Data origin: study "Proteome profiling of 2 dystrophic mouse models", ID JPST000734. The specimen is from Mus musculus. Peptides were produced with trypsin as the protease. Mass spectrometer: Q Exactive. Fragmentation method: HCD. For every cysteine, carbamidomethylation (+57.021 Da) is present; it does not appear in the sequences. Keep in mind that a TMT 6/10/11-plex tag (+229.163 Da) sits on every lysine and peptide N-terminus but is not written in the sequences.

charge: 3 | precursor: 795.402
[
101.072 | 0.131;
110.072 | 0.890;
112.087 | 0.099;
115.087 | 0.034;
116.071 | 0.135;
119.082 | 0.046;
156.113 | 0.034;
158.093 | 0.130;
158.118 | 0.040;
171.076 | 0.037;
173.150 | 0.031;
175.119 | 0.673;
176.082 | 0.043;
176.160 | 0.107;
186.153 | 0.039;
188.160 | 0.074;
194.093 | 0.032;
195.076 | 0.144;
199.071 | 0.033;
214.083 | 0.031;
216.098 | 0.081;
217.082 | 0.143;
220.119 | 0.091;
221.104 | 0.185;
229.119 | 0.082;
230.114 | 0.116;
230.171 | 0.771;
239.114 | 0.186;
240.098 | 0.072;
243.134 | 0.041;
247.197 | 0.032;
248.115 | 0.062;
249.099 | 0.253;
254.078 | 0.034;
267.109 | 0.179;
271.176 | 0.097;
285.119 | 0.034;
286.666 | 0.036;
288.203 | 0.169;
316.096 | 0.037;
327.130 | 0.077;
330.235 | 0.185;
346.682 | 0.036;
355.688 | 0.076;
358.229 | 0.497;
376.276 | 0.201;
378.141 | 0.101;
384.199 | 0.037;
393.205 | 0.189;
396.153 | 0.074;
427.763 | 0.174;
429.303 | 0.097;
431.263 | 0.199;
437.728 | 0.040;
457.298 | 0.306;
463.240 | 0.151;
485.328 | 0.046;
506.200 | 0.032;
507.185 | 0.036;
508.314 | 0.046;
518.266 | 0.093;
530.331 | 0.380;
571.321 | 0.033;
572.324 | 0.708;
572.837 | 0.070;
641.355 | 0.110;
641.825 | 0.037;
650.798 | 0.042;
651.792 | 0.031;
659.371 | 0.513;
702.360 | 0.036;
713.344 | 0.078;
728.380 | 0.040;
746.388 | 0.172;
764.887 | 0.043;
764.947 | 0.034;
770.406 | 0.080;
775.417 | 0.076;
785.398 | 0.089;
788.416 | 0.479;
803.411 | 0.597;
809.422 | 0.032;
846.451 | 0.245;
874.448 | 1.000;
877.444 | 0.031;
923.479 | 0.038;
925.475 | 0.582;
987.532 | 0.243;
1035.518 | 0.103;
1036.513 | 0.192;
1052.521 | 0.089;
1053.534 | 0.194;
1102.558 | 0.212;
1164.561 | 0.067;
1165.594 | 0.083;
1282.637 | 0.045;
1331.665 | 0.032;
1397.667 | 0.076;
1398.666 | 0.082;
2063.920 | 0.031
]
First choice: QVDSSGAIDTQQHEEVE[+14.0157]LR - fairly high
Molecular formula: C96[13C]4H163N28[15N]O38
Bond coverage: 16 of 18
Observed mass: 2383.184 Da
Peak identities: {"101.072": "Imm-Q", "110.072": "Imm-H", "112.087": "Imm-R-NH3", "158.093": "y1-NH3", "175.119": "y1", "199.071": "internal DT-H2O", "216.098": "internal SGA", "217.082": "internal DT", "229.119": "internal ID", "230.114": "internal TQ", "230.171": "cleaved tag", "239.114": "internal HE-CO", "243.134": "internal VE[+14.0157]", "249.099": "internal HE-H2O", "267.109": "internal HE", "271.176": "y2-NH3", "288.203": "y2", "330.235": "a1", "358.229": "b1", "378.141": "internal HEE-H2O", "396.153": "internal HEE", "429.303": "a2", "431.263": "y3", "457.298": "b2", "463.240": "y7 2+", "518.266": "y8-H2O 2+", "530.331": "y4", "572.324": "b3", "641.825": "y10 2+", "659.371": "y5", "728.380": "b5-H2O", "746.388": "b5", "770.406": "y6-H2O", "775.417": "a6", "785.398": "b6-H2O", "788.416": "y6", "803.411": "b6", "846.451": "a7", "874.448": "b7", "925.475": "y7", "987.532": "b8", "1035.518": "y8-H2O", "1036.513": "y8-NH3", "1053.534": "y8", "1102.558": "b9", "1164.561": "y9-NH3", "1282.637": "y10", "1331.665": "b11", "1397.667": "y11", "1398.666": "y11 13C"}